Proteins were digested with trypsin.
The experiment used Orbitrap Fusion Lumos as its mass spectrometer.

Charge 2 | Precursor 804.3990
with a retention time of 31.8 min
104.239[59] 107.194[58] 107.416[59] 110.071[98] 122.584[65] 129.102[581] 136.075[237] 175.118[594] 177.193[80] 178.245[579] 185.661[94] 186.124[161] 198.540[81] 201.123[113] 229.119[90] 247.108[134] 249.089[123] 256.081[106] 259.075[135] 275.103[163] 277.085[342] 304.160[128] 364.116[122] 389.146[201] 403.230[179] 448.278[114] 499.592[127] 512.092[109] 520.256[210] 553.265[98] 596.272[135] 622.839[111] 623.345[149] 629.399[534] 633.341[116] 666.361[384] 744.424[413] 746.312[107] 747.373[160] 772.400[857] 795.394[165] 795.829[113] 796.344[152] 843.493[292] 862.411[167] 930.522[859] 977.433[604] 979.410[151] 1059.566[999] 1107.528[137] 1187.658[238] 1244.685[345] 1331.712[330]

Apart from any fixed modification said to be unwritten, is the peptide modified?
Yes. Present: oxidation on M1.

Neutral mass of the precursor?
1606.783 Da. Working: subtract the proton mass 1.00728 from the m/z, then multiply by 2.

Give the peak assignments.
y(1) 175.12, y(2) 304.16, y(3) 403.23, y(5) 629.40, y(6) 744.42, y(7) 843.49, y(8) 930.52, y(9) 1059.57, y(10) 1187.66, y(11) 1244.69, y(11)^2 622.84, y(12) 1331.71, y(12)^2 666.36, b(2) 277.09, b(3) 364.12, b(9) 979.41, b(2)-H2O 259.08, a(2) 249.09, p-CH4SO^2 772.40, p-H2O^2 795.39, internal-GK 186.12, internal-DL-CO 201.12, internal-DL 229.12, y(11)^2+i 623.35

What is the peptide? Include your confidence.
{"M(ox)ESGKESVDLLVER": "very strong"}

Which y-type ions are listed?
y1, y2, y3, y5, y6, y7, y8, y9, y10, y11 and y12.